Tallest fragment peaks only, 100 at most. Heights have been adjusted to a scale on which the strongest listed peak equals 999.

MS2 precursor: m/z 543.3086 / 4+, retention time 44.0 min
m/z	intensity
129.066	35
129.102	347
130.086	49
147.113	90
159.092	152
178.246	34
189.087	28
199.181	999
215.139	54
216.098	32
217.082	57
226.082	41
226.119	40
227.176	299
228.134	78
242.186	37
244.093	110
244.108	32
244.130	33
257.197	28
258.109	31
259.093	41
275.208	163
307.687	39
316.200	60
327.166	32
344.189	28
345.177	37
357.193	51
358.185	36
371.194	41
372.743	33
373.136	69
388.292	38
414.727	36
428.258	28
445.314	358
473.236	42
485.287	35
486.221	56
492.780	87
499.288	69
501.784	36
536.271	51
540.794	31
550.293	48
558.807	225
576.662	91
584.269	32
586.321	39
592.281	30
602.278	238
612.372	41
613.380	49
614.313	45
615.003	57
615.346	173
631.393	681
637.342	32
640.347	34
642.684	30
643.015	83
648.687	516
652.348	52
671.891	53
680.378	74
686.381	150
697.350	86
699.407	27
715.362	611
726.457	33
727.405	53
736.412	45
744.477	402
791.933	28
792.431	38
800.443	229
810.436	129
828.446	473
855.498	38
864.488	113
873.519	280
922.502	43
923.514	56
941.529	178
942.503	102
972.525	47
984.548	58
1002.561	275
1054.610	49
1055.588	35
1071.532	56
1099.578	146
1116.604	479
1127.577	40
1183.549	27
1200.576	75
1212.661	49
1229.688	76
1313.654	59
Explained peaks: y1 = 147.113 | y2 = 275.208 | y3 = 388.292 | y4 = 445.314 | y5 = 631.393 | y5^2+ = 316.200 | y6 = 744.477 | y6^2+ = 372.743 | y7 = 873.519 | y8 = 1002.561 | y8^2+ = 501.784 | y9 = 1116.604 | y9^2+ = 558.807 | y10 = 1229.688 | y10^2+ = 615.346 | y11^2+ = 671.891 | y12^2+ = 736.412 | y14^2+ = 800.443 | y15^2+ = 864.488 | y15^3+ = 576.662 | y16^3+ = 615.003 | y17^2+ = 972.525 | y17^3+ = 648.687 | y18^3+ = 686.381 | b2 = 227.176 | b7 = 699.407 | b8 = 828.446 | b8^2+ = 414.727 | b9 = 941.529 | b10 = 1054.610 | y1-H2O = 129.102 | y1-NH3 = 130.086 | y2-H2O = 257.197 | y5-NH3^2+ = 307.687 | y7-H2O^2+ = 428.258 | y8-H2O = 984.548 | y8-H2O^2+ = 492.780 | y9-NH3 = 1099.578 | y9-NH3^2+ = 550.293 | y10-NH3 = 1212.661 | y12-H2O^2+ = 727.405 | y14-NH3^2+ = 791.933 | b8-H2O = 810.436 | b9-H2O = 923.514 | b12-H2O^2+ = 640.347 | a2 = 199.181 | internal-GA = 129.066 | internal-TD-CO = 189.087 | internal-LT = 215.139 | internal-NE-CO = 216.098 | internal-TD = 217.082 | internal-NE-H2O = 226.082 | internal-LN = 228.134 | internal-LK = 242.186 | internal-NE = 244.093 | internal-WG = 244.108 | internal-DK = 244.130 | internal-GAE = 258.109 | internal-EE = 259.093 | internal-TDK-H2O = 327.166 | internal-TDK = 345.177 | internal-IWG = 357.193 | internal-GAEI = 371.194 | internal-NEE = 373.136 | internal-WGLK = 485.287 | internal-LNEE = 486.221 | immonium W = 159.092 | y14-NH3^2+ isotope = 792.431
Shortlist:
1. LLTDKGAEILNEEIWGLKK - 99%
Mods: none | Elemental formula: C99H164N24O30 | Precursor error: +0.4 ppm | Cleavages seen: 17 of 18 | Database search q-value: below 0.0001 | Protein: Small ribosomal subunit protein bS6 (rpsF, A0A0H5BL28) | Measured neutral mass: 2169.205 Da

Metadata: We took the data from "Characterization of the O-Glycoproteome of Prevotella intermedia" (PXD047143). The sample analysed here came from Prevotella intermedia ATCC 25611 = DSM 20706. Experimental condition: strain: ATCC 25611. The sample was digested using trypsin. The instrument was Orbitrap Fusion Lumos.